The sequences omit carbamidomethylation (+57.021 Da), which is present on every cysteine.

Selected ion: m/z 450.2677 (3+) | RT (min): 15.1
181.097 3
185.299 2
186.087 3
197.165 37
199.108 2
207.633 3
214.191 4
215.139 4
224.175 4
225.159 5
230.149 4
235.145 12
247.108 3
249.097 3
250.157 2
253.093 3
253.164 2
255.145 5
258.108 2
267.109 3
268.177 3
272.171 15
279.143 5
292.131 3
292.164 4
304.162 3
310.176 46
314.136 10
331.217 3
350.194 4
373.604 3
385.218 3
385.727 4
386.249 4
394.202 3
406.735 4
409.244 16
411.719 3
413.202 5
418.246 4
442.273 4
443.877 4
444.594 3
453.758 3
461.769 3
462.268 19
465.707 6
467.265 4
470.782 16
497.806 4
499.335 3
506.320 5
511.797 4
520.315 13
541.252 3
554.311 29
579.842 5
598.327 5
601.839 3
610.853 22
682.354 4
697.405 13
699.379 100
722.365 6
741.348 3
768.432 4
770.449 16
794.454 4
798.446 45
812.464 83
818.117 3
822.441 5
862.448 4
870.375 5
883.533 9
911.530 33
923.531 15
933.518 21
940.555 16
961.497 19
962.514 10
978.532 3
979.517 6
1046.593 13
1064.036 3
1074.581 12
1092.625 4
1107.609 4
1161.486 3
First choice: KITKRPTDVYK
How sure: high
Modifications: none
Elemental formula: C61H105N17O17
Share of listed intensity explained: 28%
Cleavages seen: 5 of 10
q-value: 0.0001
Source protein: 40S ribosomal protein S7 (LMXM_01_0410, E9AJC9)
Protein positions: 101-111
Organism: Leishmania mexicana
Neutral mass: 1347.781 Da
Marked peaks: 310.18 y2, 554.31 y9 2+, 610.85 y10 2+, 462.27 b8-NH3 2+, 940.56 b8, 470.78 b8 2+, 409.24 y3, 923.53 b8-NH3, 520.32 b9 2+, 314.14 int(PTD), 722.37 y6, 413.20 int(PTDV), 225.16 b2-NH3, 224.18 b2-H2O, 292.16 y2-H2O, 511.80 b9-NH3 2+, 214.19 a2, 386.25 int(TKR), 1107.61 y9, 499.34 int(ITKR), 444.59 precursor-NH3 3+

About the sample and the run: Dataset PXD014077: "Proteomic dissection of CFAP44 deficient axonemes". Sample organism: Leishmania mexicana MHOM/GT/2001/U1103. Sample conditions: strain: MHOM/GT/2001/U1103 Cas9 T7; material: flagellar skeletons (axonemes) of promastigotes; genotype: parental (Cas9 T7); extract: detergent- and salt-insoluble flagellar skeleton fraction. Proteolysis was carried out with trypsin. Note that the data were acquired on Q Exactive with HCD fragmentation.